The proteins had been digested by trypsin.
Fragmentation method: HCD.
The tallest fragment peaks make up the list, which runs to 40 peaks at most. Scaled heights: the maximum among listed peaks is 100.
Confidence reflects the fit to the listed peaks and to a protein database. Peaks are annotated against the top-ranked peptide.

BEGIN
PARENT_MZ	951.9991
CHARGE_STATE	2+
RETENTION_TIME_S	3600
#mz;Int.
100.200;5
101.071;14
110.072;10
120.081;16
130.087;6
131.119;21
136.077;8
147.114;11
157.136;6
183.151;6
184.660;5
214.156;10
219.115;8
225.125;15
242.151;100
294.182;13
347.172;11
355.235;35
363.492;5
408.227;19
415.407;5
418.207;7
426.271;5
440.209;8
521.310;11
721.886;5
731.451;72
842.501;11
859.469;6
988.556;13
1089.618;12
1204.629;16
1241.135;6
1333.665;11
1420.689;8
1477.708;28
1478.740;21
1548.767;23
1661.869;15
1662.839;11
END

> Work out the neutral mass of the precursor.
The expression (m/z − 1.00728) × 2 evaluates to 1901.984 Da.

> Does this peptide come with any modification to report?
None to report.

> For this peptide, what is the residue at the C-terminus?
Lysine, i.e. K.

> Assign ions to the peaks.
y1 +K 147.114
y2 +F 294.182
y3 +N 408.227
y4 +L 521.310
y6 +PL 731.451
y8 +EQ 988.556
y10 +DT 1204.629
y11 +E 1333.665
y12 +S 1420.689
y13 +G 1477.708
y14 +A 1548.767
y15 +L 1661.869
b2 +IQ 242.151
b3 +L 355.235
b4 +A 426.271
y1-NH3 130.087
b2-NH3 225.125
b14-NH3 1478.740
a2 214.156
imm(Q) 101.071
imm(F) 120.081

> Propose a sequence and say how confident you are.
IQLAGSEDTEQPLLNFK
Probability: 99%

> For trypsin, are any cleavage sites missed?
Missed cleavages: none.

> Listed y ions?
y1, y2, y3, y4, y6, y8, y10, y11, y12, y13, y14 and y15.

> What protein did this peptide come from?
Phosphatidylserine decarboxylase proenzyme 1, mitochondrial (PSD1, P39006), residues 273 to 289.

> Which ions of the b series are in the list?
b2, b3 and b4.